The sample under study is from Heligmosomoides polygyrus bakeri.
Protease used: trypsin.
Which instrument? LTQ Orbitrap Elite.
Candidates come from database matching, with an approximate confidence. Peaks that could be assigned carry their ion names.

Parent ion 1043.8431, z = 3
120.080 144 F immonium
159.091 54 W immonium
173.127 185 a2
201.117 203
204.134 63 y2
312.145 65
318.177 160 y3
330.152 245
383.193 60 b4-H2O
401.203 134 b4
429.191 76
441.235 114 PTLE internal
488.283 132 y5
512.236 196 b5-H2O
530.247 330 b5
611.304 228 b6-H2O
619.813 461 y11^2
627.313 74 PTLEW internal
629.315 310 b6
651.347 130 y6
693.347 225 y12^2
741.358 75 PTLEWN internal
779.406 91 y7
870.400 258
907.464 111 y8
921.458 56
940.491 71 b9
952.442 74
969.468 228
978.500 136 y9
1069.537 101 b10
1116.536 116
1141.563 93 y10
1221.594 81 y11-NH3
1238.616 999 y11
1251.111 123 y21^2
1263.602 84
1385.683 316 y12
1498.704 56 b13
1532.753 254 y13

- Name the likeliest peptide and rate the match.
  TVEAEVPTLEWNEVFFPYAQQYGINGK
Estimated probability: 0.99

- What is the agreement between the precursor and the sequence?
  Taking 1043.8450 as the calculated m/z, the error equals -1.8 ppm.